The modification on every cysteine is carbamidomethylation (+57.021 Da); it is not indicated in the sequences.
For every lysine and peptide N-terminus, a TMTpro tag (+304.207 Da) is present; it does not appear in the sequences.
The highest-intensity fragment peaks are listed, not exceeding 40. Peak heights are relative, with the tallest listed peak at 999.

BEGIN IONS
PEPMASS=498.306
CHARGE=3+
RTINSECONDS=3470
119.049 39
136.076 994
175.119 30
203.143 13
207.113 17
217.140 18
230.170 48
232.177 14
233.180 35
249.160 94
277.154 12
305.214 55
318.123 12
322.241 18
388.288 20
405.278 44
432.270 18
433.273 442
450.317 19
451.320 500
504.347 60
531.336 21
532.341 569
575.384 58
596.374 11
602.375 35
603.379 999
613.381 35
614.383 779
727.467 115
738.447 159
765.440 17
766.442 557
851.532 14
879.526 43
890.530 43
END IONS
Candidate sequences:
  QVAYIYK, probability 0.99
Chemical formula: C59[13C]14H115N11[15N]4O17 | Bonds covered: 6 of 6 | Observed mass: 1491.896 Da
Assignments:
immonium Y 136.08
int YI-CO 249.16
int YI 277.15
intact tag 305.21
a1 405.28
b1 433.27
y1 451.32
a2 504.35
b2 532.34
a3 575.38
y2-H2O 596.37
b3 603.38
y2 614.38
y3 727.47
a4 738.45
b4 766.44
a5 851.53
b5 879.53
y4 890.53

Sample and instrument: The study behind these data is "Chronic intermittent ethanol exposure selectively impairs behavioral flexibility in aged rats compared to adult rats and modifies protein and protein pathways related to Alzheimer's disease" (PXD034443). Sample origin: Rattus norvegicus. Conditions of this sample: material: hippocampus; time: aged (70 weeks old at start); tmt mix: ethanol gavage and water gavage rats; fraction: 14. The proteins underwent trypsin digestion. Spectra from Q Exactive HF.